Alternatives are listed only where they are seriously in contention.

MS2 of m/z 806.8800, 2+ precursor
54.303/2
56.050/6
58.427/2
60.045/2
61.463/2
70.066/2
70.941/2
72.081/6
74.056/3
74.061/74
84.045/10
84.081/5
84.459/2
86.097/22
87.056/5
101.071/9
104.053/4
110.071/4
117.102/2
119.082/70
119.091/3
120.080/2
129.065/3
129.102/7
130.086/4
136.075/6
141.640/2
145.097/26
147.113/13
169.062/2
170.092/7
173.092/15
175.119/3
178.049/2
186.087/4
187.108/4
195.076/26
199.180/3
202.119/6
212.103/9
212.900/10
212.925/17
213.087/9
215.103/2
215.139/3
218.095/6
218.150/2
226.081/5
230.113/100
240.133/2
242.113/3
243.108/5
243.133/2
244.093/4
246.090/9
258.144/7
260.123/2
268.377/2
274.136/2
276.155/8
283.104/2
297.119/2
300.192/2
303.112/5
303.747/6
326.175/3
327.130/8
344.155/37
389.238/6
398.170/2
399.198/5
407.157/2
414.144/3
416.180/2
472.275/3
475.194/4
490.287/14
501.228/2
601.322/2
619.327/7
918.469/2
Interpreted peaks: 74.06: a1+ | 84.05: imm E-H2O | 84.08: imm K-NH3 | 86.10: imm L/I | 87.06: imm N | 101.07: imm Q | 104.05: imm M | 129.10: y1-H2O+ | 130.09: y1-NH3+ | 136.08: imm Y | 147.11: y1+ | 202.12: a2+ | 212.10: b2-H2O+ | 213.09: b2-NH3+ | 215.14: internal-TL | 218.10: internal-NM-CO | 230.11: b2+ | 243.11: internal-QN | 243.13: internal-LE | 246.09: internal-NM | 258.14: y2-H2O+ | 276.16: y2+ | 303.11: internal-NMG | 327.13: b3-NH3+ | 344.16: b3+ | 389.24: y3+ | 407.16: internal-GYDA | 472.28: y4-H2O+ | 475.19: b4+ | 490.29: y4+ | 601.32: y5-H2O+ | 619.33: y5+ | 918.47: y8+
Top candidate: TQNMGYDALETLEK
Confidence: 99%
Competing matches: none in contention
Modified residues: none
Formula: C68H109N17O26S
Monoisotopic mass: 1611.7450 Da
Mass error: +0.3 ppm
Share of listed intensity explained: 59%
Species: Fructobacillus tropaeoli
Stretches of unproven order: T1-Q2, G5-Y6, D7-L9

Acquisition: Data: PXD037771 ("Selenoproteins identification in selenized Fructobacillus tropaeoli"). Sample origin: Fructobacillus tropaeoli. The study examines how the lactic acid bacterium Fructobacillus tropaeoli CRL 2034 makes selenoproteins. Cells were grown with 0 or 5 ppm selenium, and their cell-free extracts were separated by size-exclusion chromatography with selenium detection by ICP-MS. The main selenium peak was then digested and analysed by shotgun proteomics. Conditions of this sample: strain: CRL 2034; material: cell-free extract; medium: MRSf; time: 24 h growth; extract: size-exclusion chromatography selenium peak fraction, trypsin digest. enzyme=trypsin. The instrument in this experiment was Q Exactive HF; ions were fragmented by HCD.